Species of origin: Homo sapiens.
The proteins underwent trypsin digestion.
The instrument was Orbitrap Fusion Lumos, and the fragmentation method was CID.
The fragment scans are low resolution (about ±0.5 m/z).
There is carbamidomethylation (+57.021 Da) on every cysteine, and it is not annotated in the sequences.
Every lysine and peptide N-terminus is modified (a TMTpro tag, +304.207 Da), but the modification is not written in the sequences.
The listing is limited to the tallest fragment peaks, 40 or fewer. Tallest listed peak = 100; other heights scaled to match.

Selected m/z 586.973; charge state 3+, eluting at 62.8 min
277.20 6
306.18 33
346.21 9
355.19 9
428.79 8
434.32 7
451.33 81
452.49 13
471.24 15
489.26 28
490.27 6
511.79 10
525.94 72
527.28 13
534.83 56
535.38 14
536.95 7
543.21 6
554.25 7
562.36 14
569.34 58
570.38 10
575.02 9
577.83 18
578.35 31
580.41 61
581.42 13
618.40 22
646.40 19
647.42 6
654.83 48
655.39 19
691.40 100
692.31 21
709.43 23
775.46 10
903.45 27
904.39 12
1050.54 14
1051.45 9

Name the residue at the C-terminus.
Lysine, symbol K.

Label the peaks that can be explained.
* 346.21 = b(3)²⁺ or y(3)-H2O²⁺
* 355.19 = y(3)²⁺
* 428.79 = y(4)²⁺
* 434.32 = b(1)
* 451.33 = y(1)
* 525.94 = b(6)²⁺
* 534.83 = y(6)²⁺
* 562.36 = b(2)
* 580.41 = y(2)
* 581.42 = y(2)+i
* 654.83 = b(8)²⁺
* 691.40 = b(3)
* 692.31 = b(3)+i
* 709.43 = y(3)
* 903.45 = b(5)
* 904.39 = b(5)+i
* 1050.54 = b(6)
* 1051.45 = b(6)+i

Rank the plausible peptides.
EQEPDFEEK
Confidence: 0.99

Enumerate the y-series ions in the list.
y1, y2, y3, y4 and y6.

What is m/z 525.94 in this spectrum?
The peak at m/z 525.94 is assigned to b(6)²⁺, which represents the first 6 residues (EQEPDF), charge 2+.

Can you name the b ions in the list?
b1, b2, b3, b5, b6 and b8.